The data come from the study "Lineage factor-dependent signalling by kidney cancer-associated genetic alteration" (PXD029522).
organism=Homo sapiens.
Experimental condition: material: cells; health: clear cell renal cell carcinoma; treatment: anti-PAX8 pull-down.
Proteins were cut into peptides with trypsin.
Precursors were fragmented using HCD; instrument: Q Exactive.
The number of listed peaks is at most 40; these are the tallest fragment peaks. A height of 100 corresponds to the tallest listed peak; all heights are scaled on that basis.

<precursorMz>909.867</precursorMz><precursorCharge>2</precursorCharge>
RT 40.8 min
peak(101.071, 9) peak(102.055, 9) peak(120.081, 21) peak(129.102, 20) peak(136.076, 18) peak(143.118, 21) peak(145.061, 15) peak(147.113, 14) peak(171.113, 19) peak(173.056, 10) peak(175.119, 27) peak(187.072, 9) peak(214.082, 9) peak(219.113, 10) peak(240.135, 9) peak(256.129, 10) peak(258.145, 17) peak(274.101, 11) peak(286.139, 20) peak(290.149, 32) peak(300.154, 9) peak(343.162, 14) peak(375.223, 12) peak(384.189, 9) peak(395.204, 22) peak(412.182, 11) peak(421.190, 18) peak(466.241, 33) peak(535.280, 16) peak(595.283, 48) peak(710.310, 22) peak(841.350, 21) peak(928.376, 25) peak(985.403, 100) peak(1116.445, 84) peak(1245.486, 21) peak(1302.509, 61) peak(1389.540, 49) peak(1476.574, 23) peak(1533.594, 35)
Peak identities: 985.40 [y(9)]; 1116.45 [y(10)]; 1302.51 [y(12)]; 1389.54 [y(13)]; 595.28 [y(5)]; 1533.59 [y(15)]; 466.24 [y(4)]; 175.12 [y(1)]; 928.38 [y(8)]; 1476.57 [y(14)]; 710.31 [y(6)]; 395.20 [y(3)]; 841.35 [y(7)]; 1245.49 [y(11)]; 143.12 [int GL-CO]; 286.14 [b(3)]; 171.11 [int GL]; 136.08 [Imm-Y]; 258.15 [a(3)]; 145.06 [a(2)]; 343.16 [b(4)]; 274.10 [int SGE]; 412.18 [b(5)-H2O]; 173.06 [b(2)]; 187.07 [int GE]; 102.06 [Imm-E]
Putative peptide: DGLGSSGEMGSMDEAGYR
Estimated probability: 99%
Theoretical neutral mass: 1817.7196 Da; Matched intensity: 79%; Bonds covered: 15 of 17; Protein: Isoform 5 of Immunoglobulin-like and fibronectin type III domain-containing protein 1 (IGFN1, Q86VF2-5); Neutral mass: 1817.719 Da